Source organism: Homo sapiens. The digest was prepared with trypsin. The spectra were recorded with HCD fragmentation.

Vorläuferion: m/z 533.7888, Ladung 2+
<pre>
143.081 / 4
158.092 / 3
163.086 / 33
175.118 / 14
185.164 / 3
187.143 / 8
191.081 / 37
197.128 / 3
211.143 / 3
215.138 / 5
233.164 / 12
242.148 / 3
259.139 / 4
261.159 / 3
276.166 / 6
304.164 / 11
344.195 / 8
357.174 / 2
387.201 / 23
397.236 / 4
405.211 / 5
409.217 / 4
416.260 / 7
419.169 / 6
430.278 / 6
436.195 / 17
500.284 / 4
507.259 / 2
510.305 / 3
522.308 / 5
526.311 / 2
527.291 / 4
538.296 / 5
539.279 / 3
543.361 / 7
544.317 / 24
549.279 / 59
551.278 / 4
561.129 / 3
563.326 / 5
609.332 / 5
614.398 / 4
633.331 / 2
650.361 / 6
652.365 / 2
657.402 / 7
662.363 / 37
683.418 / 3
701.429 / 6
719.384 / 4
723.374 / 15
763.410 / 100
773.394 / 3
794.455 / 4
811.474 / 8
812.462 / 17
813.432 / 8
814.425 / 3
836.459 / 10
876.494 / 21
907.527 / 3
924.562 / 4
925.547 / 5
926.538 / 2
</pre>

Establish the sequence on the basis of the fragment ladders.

The precursor's neutral mass is 1065.563 Da, given m/z 533.7888 and charge 2+.

In the y series, reading runs from the C-terminus and begins at water plus a proton (19.018):
y1 175.118: +156.100 = R
y2 276.166: +101.048 = T
y3 436.195: +160.029 = C(+57.02)
y4 549.279: +113.084 = L/I
y5 662.363: +113.084 = L/I
y6 763.410: +101.047 = T
y7 876.494: +113.084 = L/I
From the last y ion to the whole peptide (MH+): 190.08 = F with the terminal +43.01

Series: b; read from: N-terminus; start: a proton (1.007):
b1 191.081: +190.074 = F with the terminal +43.01
b2 304.164: +113.083 = L/I
b3 405.211: +101.047 = T

Match: [Carbamyl]-FITILC[Carbamidomethyl]TR, calculated mass 1065.564 Da. Telling L from I takes more than these masses.

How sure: 99%
Matched peaks: y1-NH3+ = 158.092; a1+ = 163.086; y1+ = 175.118; internal-IT-CO = 187.143; b1+ = 191.081; internal-IT-H2O = 197.128; internal-IT = 215.138; y2-NH3+ = 259.139; y2+ = 276.166; b2+ = 304.164; b3-H2O+ = 387.201; b3+ = 405.211; y3-NH3+ = 419.169; y3+ = 436.195; b4-H2O+ = 500.284; y4+ = 549.279; y5+ = 662.363; y6+ = 763.410; b6-H2O+ = 773.394; y7+ = 876.494